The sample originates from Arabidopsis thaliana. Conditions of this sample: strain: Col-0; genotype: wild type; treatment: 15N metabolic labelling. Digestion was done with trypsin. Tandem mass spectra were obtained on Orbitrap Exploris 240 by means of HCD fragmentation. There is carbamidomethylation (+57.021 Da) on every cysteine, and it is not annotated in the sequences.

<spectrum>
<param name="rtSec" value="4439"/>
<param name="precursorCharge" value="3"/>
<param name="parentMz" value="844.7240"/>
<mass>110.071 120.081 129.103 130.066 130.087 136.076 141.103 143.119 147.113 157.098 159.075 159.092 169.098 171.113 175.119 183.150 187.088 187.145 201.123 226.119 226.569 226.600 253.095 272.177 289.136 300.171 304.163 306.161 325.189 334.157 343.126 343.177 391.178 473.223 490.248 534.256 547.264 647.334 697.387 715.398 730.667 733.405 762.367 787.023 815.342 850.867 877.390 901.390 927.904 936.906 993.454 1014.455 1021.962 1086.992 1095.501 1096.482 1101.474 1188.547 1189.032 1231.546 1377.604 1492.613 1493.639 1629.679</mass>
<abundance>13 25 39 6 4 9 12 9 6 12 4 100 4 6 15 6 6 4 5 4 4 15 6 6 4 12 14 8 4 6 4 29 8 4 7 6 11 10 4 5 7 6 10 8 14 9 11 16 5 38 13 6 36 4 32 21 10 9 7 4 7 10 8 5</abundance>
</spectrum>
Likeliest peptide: [+43.0058]-IWFGIATAHDFESHDDITEER
Confidence: fairly high, 85%
Other candidates: none of these (very low, 15%)
Molecular formula: C112H158N30O38
Calculated mass: 2531.1353 Da
Precursor mass error: +5.9 ppm
Bonds covered: 18 of 20
Residues the ladder does not order: F11-E12, T18-E19
Peak labels:
159.092 imm. W
129.103 a1
936.906 y16²⁺
1021.962 y18²⁺
1095.501 y19²⁺
343.177 b2
120.081 imm. F
901.390 y15²⁺
175.119 y1
304.163 y2
815.342 y13²⁺
110.071 imm. H
993.454 y17²⁺
157.098 b1
877.390 y7
547.264 b4
1101.474 y9
647.334 y5
1492.613 y12
762.367 y6
143.119 GI-CO internal
850.867 y14²⁺
1188.547 y20²⁺
306.161 WF-CO internal
391.178 WFG internal
730.667 y19³⁺
1377.604 y11
490.248 b3
253.095 HD internal
334.157 WF internal
1014.455 y8
534.256 y4
171.113 GI internal
927.904 y16-H2O²⁺
1629.679 y13
1086.992 y19-NH3²⁺